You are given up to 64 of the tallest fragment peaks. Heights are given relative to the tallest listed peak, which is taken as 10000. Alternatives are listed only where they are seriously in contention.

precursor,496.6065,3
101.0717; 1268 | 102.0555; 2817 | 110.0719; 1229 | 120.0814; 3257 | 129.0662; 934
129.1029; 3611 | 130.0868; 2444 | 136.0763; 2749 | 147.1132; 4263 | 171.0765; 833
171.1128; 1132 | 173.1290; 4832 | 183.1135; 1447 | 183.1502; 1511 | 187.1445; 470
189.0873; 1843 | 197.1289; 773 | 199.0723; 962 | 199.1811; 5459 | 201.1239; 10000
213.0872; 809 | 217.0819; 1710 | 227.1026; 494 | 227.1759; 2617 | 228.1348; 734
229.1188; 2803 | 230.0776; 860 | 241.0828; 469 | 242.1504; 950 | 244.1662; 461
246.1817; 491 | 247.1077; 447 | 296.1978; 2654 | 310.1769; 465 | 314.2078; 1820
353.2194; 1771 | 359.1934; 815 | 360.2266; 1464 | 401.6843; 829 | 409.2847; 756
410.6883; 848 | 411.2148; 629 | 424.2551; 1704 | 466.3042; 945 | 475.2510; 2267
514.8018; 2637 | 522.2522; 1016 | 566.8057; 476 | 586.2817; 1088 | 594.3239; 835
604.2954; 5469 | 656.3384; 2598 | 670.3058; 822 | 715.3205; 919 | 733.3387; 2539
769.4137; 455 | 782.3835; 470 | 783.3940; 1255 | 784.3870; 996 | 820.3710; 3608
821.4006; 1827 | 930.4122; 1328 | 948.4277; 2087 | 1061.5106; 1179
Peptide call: LLSILGASEEDNVK [very high]
PTMs: none; Formula: C64H110N16O24; Precursor error: +6.6 ppm; Share of listed intensity explained: 46%; Source protein: Folliculin (FLCN, Q8NFG4); Location: 535-548; Taxon: Homo sapiens; Neutral mass: 1486.798 Da; Order taken from the database: G6-A7
Peak annotations: 147.1132 = y1, 246.1817 = y2, 360.2266 = y3, 475.2510 = y4, 604.2954 = y5, 733.3387 = y6, 820.3710 = y7, 410.6883 = y7(2+), 948.4277 = y9, 1061.5106 = y10, 227.1759 = b2, 314.2078 = b3, 129.1029 = y1-H2O, 130.0868 = y1-NH3, 586.2817 = y5-H2O, 715.3205 = y6-H2O, 401.6843 = y7-H2O(2+), 930.4122 = y9-H2O, 522.2522 = y10-H2O(2+), 296.1978 = b3-H2O, 409.2847 = b4-H2O, 199.1811 = a2, 242.1504 = int. LGA, 102.0555 = immonium E

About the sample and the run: Sample species: Homo sapiens. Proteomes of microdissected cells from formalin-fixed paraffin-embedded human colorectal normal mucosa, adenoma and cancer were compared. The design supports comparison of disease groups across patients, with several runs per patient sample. Conditions of this sample: material: colorectal tissue, microdissected cells (FFPE); clinical group: adenoma. The sample was digested using trypsin. Fragment ions were generated by HCD.